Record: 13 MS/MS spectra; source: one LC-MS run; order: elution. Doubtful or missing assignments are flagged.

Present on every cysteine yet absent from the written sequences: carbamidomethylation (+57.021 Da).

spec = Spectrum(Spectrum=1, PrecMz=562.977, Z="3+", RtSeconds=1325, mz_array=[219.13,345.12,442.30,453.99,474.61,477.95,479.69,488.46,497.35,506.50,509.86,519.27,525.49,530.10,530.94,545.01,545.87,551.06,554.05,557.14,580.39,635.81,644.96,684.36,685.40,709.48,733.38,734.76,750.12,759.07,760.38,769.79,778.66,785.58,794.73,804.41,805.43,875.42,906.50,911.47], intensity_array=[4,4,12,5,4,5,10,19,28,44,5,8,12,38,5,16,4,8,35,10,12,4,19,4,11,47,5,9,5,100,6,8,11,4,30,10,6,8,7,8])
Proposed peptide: VAVEERKAAGSRDVSL
Estimated probability: 99%
Also possible: n/a
Fragment ions: y2 = 219.13; y7 = 733.38; y8 = 804.41; y9 = 875.42; y11^2+ = 580.39; y12^2+ = 644.96; y13^2+ = 709.48; y14^2+ = 759.07; y15^2+ = 794.73; y15^3+ = 530.10; b6 = 684.36; b8^2+ = 442.30; b9^2+ = 477.95; b13^2+ = 685.40; b14^2+ = 734.76; b15^2+ = 778.66; y12-H2O^2+ = 635.81; y15-H2O^2+ = 785.58; b10-H2O^2+ = 497.35; b10^2+ or y14^3+ = 506.50; b15-H2O^2+ or b15-NH3^2+ = 769.79; parent-H2O^3+ = 557.14; y8 isotope = 805.43

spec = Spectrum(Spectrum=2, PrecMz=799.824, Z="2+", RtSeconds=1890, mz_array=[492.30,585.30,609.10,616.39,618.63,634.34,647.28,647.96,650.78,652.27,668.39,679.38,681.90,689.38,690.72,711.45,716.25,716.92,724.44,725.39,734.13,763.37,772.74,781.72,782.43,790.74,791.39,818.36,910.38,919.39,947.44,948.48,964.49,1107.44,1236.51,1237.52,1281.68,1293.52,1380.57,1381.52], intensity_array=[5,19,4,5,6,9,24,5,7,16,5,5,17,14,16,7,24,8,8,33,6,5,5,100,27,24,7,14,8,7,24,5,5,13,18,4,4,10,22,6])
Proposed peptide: [-17.0265]-QHQPSQEECEGSSL
Estimated probability: 99%
Also possible: n/a
Fragment ions: y5 = 492.30; y6 = 652.27; y8 = 910.38; b6 = 689.38; b7 = 818.36; b8 = 947.44; b9 = 1107.44; b10 = 1236.51; b11 = 1293.52; b11^2+ = 647.28; b12 = 1380.57; b12^2+ = 690.72; y6-H2O = 634.34; y7-H2O = 763.37; b12-H2O^2+ = 681.90; b13-H2O^2+ = 725.39; a8 = 919.39; parent-H2O^2+ = 790.74; b8 isotope = 948.48; b10 isotope = 1237.52; b12 isotope = 1381.52

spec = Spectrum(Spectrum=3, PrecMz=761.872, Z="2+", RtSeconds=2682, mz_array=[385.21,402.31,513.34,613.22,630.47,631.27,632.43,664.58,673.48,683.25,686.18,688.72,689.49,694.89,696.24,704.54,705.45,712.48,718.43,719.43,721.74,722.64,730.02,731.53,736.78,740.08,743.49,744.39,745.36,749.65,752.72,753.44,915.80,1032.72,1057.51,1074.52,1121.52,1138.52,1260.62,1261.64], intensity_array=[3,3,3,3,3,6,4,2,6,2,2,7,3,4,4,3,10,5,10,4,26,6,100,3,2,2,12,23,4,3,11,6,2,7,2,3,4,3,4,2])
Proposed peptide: RLDVM[+15.9949]METENRL
Estimated probability: 80%
Also possible: RLDVMM[+15.9949]ETENRL (confidence 10%)
Fragment ions under the best match: y3 = 402.31; y9 = 1138.52; b5 = 631.27; y4-H2O = 513.34; y6-H2O = 743.49; b6-H2O or y6-NH3 = 744.39; parent-H2O^2+ = 752.72

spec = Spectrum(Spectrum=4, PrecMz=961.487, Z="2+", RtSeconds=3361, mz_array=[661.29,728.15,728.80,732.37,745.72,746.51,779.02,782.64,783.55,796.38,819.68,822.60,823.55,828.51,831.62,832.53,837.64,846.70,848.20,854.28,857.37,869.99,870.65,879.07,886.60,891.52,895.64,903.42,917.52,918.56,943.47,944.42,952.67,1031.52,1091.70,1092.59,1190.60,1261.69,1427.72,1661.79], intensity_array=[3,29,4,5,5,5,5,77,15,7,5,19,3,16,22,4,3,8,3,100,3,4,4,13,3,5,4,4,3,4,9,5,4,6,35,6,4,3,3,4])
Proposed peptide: KFENAAAGNKPEAVEVTF
Estimated probability: 90%
Also possible: n/a
Fragment ions: y8 = 891.52; y11 = 1190.60; y12 = 1261.69; b6 = 661.29; b7 = 732.37; b9 = 903.42; b10 = 1031.52; b14 = 1427.72; b16^2+ = 828.51; b17^2+ = 879.07; b9-NH3 = 886.60; parent-H2O^2+ = 952.67

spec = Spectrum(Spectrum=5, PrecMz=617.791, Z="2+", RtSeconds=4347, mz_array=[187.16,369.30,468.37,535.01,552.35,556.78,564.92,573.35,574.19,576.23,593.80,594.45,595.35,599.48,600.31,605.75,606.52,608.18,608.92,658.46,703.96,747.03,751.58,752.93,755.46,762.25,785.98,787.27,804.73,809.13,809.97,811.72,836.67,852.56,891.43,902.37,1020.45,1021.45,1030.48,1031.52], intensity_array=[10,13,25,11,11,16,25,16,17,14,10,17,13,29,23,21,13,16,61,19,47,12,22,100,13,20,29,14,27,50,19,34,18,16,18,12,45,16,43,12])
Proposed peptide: TLEEWQDKW
Estimated probability: 99%
Also possible: n/a
Fragment ions: y4 = 576.23; y5 = 762.25; y6 = 891.43; y7 = 1020.45; b6 = 787.27; b7 = 902.37; b8 = 1030.48; a2 or y1-H2O = 187.16; parent-H2O^2+ = 608.92; y7 isotope = 1021.45; b8 isotope = 1031.52

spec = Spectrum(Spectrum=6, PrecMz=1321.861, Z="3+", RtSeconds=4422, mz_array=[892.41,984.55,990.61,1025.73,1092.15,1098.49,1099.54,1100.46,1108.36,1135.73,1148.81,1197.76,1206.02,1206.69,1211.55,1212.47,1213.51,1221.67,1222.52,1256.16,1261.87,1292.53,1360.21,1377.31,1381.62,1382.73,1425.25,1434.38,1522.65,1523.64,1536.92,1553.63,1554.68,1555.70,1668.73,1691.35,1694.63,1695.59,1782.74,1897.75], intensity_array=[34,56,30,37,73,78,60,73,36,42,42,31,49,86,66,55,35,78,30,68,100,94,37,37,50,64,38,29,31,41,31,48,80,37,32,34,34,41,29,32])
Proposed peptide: NHNPDQADTDNNGEGDACAADIDGDGILNERDNCQY
Estimated probability: 90%
Also possible: n/a
Fragment ions: y8 = 1098.49; y9 = 1211.55; y11 = 1381.62; y13 = 1553.63; y14 = 1668.73; y20^2+ = 1135.73; y22^2+ = 1221.67; y28^2+ = 1536.92; b8 = 892.41; b10 = 1108.36; b14 = 1522.65; b16 = 1694.63; b21^2+ = 1092.15; b22^2+ = 1148.81; b23^2+ = 1206.02; b27^2+ = 1377.31; b35^3+ = 1261.87; y7 or y17^2+ = 984.55; y8 isotope = 1099.54; y9 isotope = 1212.47; b16 isotope = 1695.59

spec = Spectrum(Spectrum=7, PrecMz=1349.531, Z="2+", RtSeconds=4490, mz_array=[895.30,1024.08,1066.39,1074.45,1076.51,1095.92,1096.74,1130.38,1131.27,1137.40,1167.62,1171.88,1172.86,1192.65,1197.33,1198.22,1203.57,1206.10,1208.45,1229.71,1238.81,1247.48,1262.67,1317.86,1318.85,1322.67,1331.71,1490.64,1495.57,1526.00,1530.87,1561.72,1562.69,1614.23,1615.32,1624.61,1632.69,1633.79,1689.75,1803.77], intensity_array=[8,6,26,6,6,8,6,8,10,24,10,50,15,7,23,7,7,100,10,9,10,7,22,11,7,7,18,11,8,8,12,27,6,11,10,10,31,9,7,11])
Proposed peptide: SSLPSNVCNDERMAAGNGNEDDCW
Estimated probability: 90%
Also possible: n/a
Fragment ions: y7 = 895.30; y9 = 1066.39; y10 = 1137.40; y11 = 1208.45; y13 = 1495.57; y14 = 1624.61; y21^2+ = 1206.10; y22^2+ = 1262.67; b10 = 1074.45; b11 = 1203.57; b13 = 1490.64; b14 = 1561.72; b15 = 1632.69; b16 = 1689.75; b17 = 1803.77; b22^2+ = 1167.62; b23^2+ = 1247.48; b14 isotope = 1562.69; b15 isotope = 1633.79

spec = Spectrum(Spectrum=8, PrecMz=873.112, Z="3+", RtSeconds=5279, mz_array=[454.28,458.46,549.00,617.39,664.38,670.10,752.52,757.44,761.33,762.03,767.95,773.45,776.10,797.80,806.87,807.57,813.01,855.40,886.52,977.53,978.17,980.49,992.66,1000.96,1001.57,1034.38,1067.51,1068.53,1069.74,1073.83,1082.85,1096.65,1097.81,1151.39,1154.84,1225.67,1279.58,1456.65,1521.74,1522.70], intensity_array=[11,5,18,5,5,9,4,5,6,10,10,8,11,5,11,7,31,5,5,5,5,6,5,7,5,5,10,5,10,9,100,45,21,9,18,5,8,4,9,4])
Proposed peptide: GCVHPISTQSPDLEPILRHGIQY
Estimated probability: 99%
Also possible: n/a
Fragment ions: y5 = 617.39; y6 = 773.45; y7 = 886.52; y9 = 1096.65; y9^2+ = 549.00; y10 = 1225.67; y11^2+ = 670.10; y13^2+ = 776.10; y17^2+ = 977.53; y18^2+ = 1034.38; y19^2+ = 1082.85; y20^2+ = 1151.39; b4 = 454.28; b6 = 664.38; b9 = 980.49; b10 = 1067.51; b12 = 1279.58; b14 = 1521.74; b14^2+ = 761.33; b18^2+ = 1000.96; b19^2+ = 1069.74; b21^2+ = 1154.84; b22^3+ = 813.01; y19-H2O^2+ = 1073.83; b14-H2O^2+ = 752.52; b10 isotope = 1068.53; y9 isotope = 1097.81; b14 isotope = 1522.70

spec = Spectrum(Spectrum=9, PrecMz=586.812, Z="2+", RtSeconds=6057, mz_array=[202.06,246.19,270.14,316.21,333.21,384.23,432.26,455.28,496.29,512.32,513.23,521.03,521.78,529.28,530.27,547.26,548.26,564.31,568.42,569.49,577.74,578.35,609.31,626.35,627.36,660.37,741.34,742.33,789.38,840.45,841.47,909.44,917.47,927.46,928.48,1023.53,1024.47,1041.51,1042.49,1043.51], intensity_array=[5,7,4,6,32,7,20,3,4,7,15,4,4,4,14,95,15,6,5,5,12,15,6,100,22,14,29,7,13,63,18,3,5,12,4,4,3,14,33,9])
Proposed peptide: AALQELDVSNL
Estimated probability: 99%
Also possible: n/a
Fragment ions: y2 = 246.19; y3 = 333.21; y4 = 432.26; y5 = 547.26; y6 = 660.37; y7 = 789.38; y8 = 917.47; b4 = 384.23; b5 = 513.23; b6 = 626.35; b7 = 741.34; b8 = 840.45; b9 = 927.46; b10 = 1041.51; y3-NH3 = 316.21; y5-H2O = 529.28; y5-NH3 = 530.27; b5-NH3 = 496.29; b6-NH3 = 609.31; b9-H2O = 909.44; b10-H2O = 1023.53; parent-H2O^2+ = 577.74; y5 isotope = 548.26; b6 isotope = 627.36; b7 isotope = 742.33; b8 isotope = 841.47; b9 isotope = 928.48

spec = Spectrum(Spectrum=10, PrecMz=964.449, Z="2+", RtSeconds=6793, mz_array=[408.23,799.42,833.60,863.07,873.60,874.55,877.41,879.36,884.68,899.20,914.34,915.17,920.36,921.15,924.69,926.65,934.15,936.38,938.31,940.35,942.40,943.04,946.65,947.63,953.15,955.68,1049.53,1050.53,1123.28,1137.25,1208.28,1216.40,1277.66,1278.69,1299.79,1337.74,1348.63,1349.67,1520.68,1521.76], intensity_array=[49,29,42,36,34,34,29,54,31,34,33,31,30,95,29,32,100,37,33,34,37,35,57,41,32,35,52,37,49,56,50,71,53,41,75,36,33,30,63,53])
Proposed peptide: GHSLDTPLDIDIAGDPEY
Estimated probability: 90%
Also possible: n/a
Fragment ions: y3 = 408.23; y8 = 879.36; b10 = 1049.53; b12 = 1277.66; b13 = 1348.63; b15 = 1520.68; b9 or y17^2+ = 936.38; parent-H2O^2+ = 955.68; b10 isotope = 1050.53; b12 isotope = 1278.69; b13 isotope = 1349.67; b15 isotope = 1521.76

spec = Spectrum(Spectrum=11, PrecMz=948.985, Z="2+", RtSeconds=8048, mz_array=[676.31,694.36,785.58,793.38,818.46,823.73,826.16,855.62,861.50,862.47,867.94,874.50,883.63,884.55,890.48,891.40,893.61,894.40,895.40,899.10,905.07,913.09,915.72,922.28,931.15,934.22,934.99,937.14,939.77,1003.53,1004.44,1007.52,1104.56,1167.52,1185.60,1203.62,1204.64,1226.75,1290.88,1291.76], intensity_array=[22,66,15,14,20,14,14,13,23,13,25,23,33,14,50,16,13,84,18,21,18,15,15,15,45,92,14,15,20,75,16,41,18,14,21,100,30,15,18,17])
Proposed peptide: TLQM[+15.9949]GFPVITVDTSTGTL
Estimated probability: 90%
Also possible: n/a
Fragment ions: y8 = 793.38; y9 = 894.40; y10 = 1007.52; y12 = 1203.62; b8 = 890.48; b9 = 1003.53; b10 = 1104.56; b6-H2O or y7-H2O = 676.31; y7 or b6 = 694.36; b11-H2O or y12-H2O = 1185.60; b8 isotope = 891.40; y9 isotope = 895.40; b9 isotope = 1004.44; y12 isotope = 1204.64

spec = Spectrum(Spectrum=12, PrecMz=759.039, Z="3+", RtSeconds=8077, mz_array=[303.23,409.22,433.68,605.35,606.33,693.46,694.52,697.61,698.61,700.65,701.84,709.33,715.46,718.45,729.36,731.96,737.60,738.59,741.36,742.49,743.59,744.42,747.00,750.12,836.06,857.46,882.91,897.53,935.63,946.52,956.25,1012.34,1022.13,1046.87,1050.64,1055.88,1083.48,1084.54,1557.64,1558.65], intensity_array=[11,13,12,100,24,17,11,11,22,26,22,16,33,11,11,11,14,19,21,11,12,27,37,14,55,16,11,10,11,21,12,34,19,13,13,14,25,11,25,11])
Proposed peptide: EILQEEDLIDEDDIPVRSF
Estimated probability: 90%
Also possible: n/a
Fragment ions: y3 = 409.22; y5 = 605.35; y5^2+ = 303.23; y6 = 718.45; b7 = 857.46; b9 = 1083.48; b13 = 1557.64; b14^2+ = 836.06; b17^2+ = 1012.34; b18^2+ = 1055.88; y5 isotope = 606.33; b9 isotope = 1084.54; b13 isotope = 1558.65

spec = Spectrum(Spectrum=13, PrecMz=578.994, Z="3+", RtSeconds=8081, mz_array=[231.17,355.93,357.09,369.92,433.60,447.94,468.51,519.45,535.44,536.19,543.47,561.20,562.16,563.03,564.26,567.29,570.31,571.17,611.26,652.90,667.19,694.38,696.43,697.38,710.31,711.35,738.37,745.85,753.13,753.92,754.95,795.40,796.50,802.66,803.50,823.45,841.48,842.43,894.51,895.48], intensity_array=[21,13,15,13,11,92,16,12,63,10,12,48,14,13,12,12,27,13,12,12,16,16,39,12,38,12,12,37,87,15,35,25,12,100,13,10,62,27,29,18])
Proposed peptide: LSPGLAGAAGVPAEEAIVL
Estimated probability: 90%
Also possible: n/a
Fragment ions: y2 = 231.17; y8 = 841.48; b9 = 738.37; b9^2+ = 369.92; b10 = 795.40; b11 = 894.51; b11^2+ = 447.94; b16^2+ = 696.43; b17^2+ = 753.13; b18^2+ = 802.66; y8-H2O = 823.45; b10 isotope = 796.50; y8 isotope = 842.43; b11 isotope = 895.48

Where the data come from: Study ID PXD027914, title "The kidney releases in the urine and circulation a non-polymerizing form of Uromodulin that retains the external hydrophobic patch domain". Sample source (organism): Homo sapiens. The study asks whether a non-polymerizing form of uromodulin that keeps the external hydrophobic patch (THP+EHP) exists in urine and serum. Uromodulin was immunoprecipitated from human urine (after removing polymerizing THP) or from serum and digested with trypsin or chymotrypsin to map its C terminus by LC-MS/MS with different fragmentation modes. The sample: method: Orbitrap Fusion Lumos, chymotrypsin digest, CID. The sample was digested using chymotrypsin. Fragmentation used: CID. Fragment tolerance: 0.5 m/z.